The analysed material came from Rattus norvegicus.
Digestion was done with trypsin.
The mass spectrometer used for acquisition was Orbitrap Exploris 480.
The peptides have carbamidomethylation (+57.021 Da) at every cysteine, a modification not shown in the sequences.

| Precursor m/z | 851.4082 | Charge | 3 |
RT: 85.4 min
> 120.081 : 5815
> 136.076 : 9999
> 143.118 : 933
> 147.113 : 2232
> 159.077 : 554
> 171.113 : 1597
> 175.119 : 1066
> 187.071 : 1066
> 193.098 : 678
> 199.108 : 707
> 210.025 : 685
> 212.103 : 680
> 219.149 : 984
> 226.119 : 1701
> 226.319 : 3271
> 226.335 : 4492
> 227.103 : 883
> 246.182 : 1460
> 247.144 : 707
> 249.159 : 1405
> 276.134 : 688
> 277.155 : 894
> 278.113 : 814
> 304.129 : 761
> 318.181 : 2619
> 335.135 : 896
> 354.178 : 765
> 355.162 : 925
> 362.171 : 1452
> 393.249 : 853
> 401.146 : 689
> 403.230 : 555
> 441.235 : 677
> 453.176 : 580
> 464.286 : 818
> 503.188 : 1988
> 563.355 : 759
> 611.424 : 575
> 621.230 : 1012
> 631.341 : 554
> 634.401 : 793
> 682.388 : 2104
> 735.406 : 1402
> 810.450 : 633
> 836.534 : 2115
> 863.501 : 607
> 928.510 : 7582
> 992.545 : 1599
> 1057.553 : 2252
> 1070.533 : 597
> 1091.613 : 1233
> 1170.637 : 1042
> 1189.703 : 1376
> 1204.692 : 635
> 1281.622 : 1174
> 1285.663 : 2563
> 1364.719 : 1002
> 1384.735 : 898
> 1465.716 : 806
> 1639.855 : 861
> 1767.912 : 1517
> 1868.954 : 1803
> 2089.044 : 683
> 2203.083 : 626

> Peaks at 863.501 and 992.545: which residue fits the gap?
The gap amounts to 129.044; the matching residue is glutamate (E) at residue mass 129.043.

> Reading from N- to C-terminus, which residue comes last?
The residue is lysine (K).

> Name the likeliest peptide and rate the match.
EGYNGYTGAFQCLVEKGDVAFVK
Reliability: almost certain

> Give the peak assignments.
y1 at 147.113 | y2 at 246.182 | y3 at 393.249 | y4 at 464.286 | y5 at 563.355 | y7 at 735.406 | y8 at 863.501 | y9 at 992.545 | y10 at 1091.613 | y11 at 1204.692 | y12 at 1364.719 | y14 at 1639.855 | y16 at 1767.912 | y17 at 1868.954 | y19 at 2089.044 | y20 at 2203.083 | b2 at 187.071 | b5-18 at 503.188 | a2 at 159.077 | internal-GAF at 276.134 | internal-GYN at 335.135 | immonium F at 120.081 | immonium Y at 136.076
Further peaks fit a co-eluting peptide: AVFVDLEPTVIDEVR, charge 2, m/z 851.46; its peaks: b2 at 171.113 | y1 at 175.119 | b3 at 318.181 | y3 at 403.230 | y5 at 631.341 | y8 at 928.510 | y9 at 1057.553 | y10 at 1170.637 | y11 at 1285.663 | y12 at 1384.735